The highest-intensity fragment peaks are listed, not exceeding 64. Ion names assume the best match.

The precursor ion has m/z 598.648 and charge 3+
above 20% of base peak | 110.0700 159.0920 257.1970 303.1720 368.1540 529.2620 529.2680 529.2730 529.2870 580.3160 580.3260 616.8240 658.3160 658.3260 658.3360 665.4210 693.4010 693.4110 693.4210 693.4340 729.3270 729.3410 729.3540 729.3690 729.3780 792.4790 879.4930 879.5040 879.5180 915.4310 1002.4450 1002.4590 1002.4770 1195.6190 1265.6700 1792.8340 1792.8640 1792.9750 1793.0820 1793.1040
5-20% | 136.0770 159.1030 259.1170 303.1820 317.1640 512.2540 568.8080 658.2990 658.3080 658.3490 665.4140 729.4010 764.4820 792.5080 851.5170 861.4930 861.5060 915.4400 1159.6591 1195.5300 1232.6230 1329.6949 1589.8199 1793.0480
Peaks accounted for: 303.1820 y2+ +QR, 529.2730 y4+ +PE, 658.3160 y5+ +E, 729.3540 y6+ +A, 915.4310 y7+ +W, 1002.4590 y8+ +S, 580.3160 b6+, 693.4010 b7+ +L, 792.4790 b8+ +V, 879.5040 b9+ +S, 568.8080 b11++ +WA, 1265.6700 b12+ +E, 512.2540 y4-NH3+, 861.4930 b9-H2O+, 665.4140 a7+, 764.4820 a8+, 159.0920 Imm-W
Suggested sequence: RPPATGLVSWAEPEQR (99%)
Modified residues: none; Molecular formula: C79H124N24O24; Calculated monoisotopic mass: 1792.9220 Da; Protein match: Transmembrane protein C16orf54 (C16orf54, Q6UWD8); Taxon: Homo sapiens; Measured neutral mass: 1792.922 Da

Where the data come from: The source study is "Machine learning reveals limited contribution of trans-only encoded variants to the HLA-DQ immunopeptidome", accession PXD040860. This sample is of Homo sapiens origin. Sample conditions: run type: fraction series; strain: IHW09004; material: HLA-homozygous B lymphoblastoid cells; medium: RPMI with 15% fetal bovine serum and sodium pyruvate; extract: HLA-DQ-bound peptides (SPVL3 antibody affinity eluate); fraction: RP-HPLC fraction 21. Prep note: protease digestion skipped. Recorded on TripleTOF 5600.